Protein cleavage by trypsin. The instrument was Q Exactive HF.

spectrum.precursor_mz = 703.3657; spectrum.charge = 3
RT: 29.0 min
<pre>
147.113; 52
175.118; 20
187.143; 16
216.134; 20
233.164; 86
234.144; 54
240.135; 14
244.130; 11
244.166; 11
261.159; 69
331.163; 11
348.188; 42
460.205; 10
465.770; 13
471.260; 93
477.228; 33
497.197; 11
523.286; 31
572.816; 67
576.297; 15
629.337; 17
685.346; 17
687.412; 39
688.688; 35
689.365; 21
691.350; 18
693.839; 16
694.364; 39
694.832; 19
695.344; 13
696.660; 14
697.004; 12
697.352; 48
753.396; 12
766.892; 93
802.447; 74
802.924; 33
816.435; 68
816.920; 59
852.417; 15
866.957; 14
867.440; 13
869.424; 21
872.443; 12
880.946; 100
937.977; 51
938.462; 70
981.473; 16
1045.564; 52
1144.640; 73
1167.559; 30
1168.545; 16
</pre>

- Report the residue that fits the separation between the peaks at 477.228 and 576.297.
  A residue mass of 99.068, that of valine (V), matches the observed gap of 99.069.

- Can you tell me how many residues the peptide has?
  It has 19 residues.

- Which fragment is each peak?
  147.11,y1
187.14,a2
216.13,y2-H2O
234.14,y2
331.16,y3-NH3
348.19,y3
460.21,y4-NH3
471.26,b8++
477.23,y4
576.30,y5
629.34,b12++
697.35,parent-H2O+++
766.89,b14++
816.44,b15++
869.42,y16++
872.44,b16-NH3++
880.95,b16++
937.98,b17++
938.46,y8
981.47,b18++
1167.56,y11

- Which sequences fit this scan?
  TLRPTRTDAASSFQVENSK
ID confidence: confident
Other possibilities: none